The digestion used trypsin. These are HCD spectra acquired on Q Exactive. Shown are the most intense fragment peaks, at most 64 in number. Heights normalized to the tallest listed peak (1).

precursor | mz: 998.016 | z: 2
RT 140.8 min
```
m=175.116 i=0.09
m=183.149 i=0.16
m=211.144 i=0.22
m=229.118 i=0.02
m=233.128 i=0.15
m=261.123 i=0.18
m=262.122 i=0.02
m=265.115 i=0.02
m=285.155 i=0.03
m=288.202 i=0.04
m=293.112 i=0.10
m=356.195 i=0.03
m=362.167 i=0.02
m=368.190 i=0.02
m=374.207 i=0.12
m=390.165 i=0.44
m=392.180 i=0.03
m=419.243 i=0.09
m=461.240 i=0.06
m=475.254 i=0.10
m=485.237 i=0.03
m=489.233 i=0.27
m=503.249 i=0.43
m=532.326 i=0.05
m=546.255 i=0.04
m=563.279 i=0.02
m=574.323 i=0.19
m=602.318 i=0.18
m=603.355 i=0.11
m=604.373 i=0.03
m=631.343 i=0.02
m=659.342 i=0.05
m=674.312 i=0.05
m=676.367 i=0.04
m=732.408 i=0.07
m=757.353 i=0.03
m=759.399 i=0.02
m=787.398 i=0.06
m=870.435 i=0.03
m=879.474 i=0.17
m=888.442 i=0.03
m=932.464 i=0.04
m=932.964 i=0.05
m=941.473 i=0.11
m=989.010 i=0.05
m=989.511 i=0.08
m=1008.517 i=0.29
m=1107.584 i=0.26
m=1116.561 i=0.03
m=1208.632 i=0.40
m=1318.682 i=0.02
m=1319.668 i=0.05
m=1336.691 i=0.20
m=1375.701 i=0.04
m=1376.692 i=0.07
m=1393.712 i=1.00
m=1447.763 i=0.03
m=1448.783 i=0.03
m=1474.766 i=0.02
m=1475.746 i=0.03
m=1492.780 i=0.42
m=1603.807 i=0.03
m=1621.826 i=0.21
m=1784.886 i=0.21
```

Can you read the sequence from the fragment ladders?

The precursor's neutral mass is 1994.017 Da, given m/z 998.016 and charge 2+.

Series: y; read from: C-terminus; start: water plus a proton (19.018):
y1 175.116: +156.098 = R
y2 288.202: +113.086 = L/I
y3 419.243: +131.041 = M
y4 532.326: +113.083 = L/I
y6 732.408: +200.082 = a gap that may be A + E (this step gives no order)
y7 879.474: +147.066 = F
y8 1008.517: +129.043 = E
y9 1107.584: +99.067 = V
y10 1208.632: +101.048 = T
y11 1336.691: +128.059 = Q
y12 1393.712: +57.021 = G
y13 1492.780: +99.068 = V
y14 1621.826: +129.046 = E
y15 1784.886: +163.060 = Y
Delta mass, final y ion to intact peptide (MH+): 210.14 = a gap that may be L/I + P (this step gives no order)

Start at 1.007 (a proton) and follow the b series from the N-terminus:
b2 211.144: +210.137 = a gap that may be L/I + P (this step gives no order)
b3 374.207: +163.063 = Y
b4 503.249: +129.042 = E
b5 602.318: +99.069 = V
b6 659.342: +57.024 = G
b7 787.398: +128.056 = Q
b8 888.442: +101.044 = T
b10 1116.561: +228.119 = a gap that may be D + L/I, or E + V (this step gives no order)

Sequence with mass gaps: <gap 210.137>YEVGQTVEF<gap 200.082>LMLR. Each L may be isoleucine.

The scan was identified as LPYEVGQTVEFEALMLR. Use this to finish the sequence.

210.137 = LP (calculated 210.137)
200.082 = EA (calculated 200.080)
Its calculated mass is 1994.018 Da, and the precursor gives 1994.017.

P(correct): 99%
Annotation:
175.116,y1
183.149,a2
211.144,b2
229.118,int EV
233.128,int PY-CO
261.123,int PY
285.155,int VGQ
288.202,y2
293.112,int YE
356.195,b3-H2O
374.207,b3
390.165,int PYE
392.180,int YEV
419.243,y3
461.240,int FEAL
475.254,a4
485.237,b4-H2O
489.233,int PYEV
503.249,b4
532.326,y4
546.255,int PYEVG
574.323,a5
602.318,b5
631.343,a6
659.342,b6
674.312,int PYEVGQ
732.408,y6
759.399,a7
787.398,b7
870.435,b8-H2O
879.474,y7
888.442,b8
932.464,y16-H2O++
932.964,y16-NH3++
941.473,y16++
989.010,p-H2O++
989.511,p-H2O++ M+1
1008.517,y8
1107.584,y9
1116.561,b10
1208.632,y10
1318.682,y11-H2O
1319.668,y11-NH3
1336.691,y11
1375.701,y12-H2O
1376.692,y12-NH3
1393.712,y12
1474.766,y13-H2O
1475.746,y13-NH3
1492.780,y13
1603.807,y14-H2O
1621.826,y14
1784.886,y15